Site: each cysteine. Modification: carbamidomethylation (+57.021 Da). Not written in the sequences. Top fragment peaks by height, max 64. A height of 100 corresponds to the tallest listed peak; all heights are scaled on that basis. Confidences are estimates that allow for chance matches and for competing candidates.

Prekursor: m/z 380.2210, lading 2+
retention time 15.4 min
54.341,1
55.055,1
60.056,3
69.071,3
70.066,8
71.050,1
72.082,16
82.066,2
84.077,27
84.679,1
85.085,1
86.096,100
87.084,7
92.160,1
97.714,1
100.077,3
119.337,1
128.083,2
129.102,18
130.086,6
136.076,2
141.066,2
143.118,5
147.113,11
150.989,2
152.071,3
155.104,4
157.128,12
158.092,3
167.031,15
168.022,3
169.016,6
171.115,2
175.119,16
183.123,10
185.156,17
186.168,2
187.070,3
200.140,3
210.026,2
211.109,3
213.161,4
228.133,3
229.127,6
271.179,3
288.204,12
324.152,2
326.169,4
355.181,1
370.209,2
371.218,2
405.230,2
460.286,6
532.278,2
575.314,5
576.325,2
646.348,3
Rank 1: IADATIR
Estimated probability: 70%
Runners-up: LADATIR 30%
Annotation under the best match: 86.10 (imm(L/I)); 158.09 (y1-NH3); 175.12 (y1); 271.18 (y2-NH3); 288.20 (y2); 371.22 (precursor-H2O²⁺); 460.29 (y4); 575.31 (y5); 646.35 (y6)

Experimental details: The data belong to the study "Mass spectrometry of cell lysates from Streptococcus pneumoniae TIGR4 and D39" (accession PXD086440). The study covers Streptococcus pneumoniae TIGR4 and Streptococcus pneumoniae D39. Experimental condition: strain: TIGR4; genotype: wild type; material: cell lysate; extract: size-exclusion fractions 4-5, >10 kDa, SDS-PAGE band. Proteolysis: trypsin. Instrument for these spectra: Q Exactive HF.